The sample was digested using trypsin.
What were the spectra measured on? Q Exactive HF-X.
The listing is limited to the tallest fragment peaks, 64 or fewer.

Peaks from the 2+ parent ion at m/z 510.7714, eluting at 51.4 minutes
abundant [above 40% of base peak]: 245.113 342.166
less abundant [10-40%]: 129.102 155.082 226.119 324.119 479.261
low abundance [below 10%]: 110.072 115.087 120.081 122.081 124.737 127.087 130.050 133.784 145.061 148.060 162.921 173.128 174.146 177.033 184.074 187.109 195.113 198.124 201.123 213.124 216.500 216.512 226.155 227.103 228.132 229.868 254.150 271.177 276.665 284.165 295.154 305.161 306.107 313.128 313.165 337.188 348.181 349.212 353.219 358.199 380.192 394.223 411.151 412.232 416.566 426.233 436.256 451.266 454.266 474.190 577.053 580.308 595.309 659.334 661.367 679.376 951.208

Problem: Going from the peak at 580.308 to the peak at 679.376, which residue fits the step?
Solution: The difference is 99.068, which corresponds to valine (V), residue mass 99.068.

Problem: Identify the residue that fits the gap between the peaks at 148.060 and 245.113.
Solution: Difference 97.053, in line with proline (P) (residue mass 97.053).

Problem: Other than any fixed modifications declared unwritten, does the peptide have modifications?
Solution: No reportable modification.

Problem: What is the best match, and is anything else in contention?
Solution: VTPQPGVPPE (99%)

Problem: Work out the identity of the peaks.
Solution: 127.087 (internal PG-CO); 130.050 (y1-H2O); 148.060 (y1); 155.082 (internal PG); 173.128 (a2); 195.113 (internal PP); 198.124 (internal PQ-CO); 201.123 (b2); 226.119 (internal PQ); 227.103 (y2-H2O); 245.113 (y2); 254.150 (internal PGV); 342.166 (y3); 380.192 (internal PQPG); 426.233 (b4); 479.261 (internal PQPGV); 580.308 (b6); 595.309 (y6); 661.367 (b7-H2O); 679.376 (b7)

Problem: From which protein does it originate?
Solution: Ribulose bisphosphate carboxylase large chain (rbcL, O03042), residues 42 to 51; number of other genes with the same peptide: 1.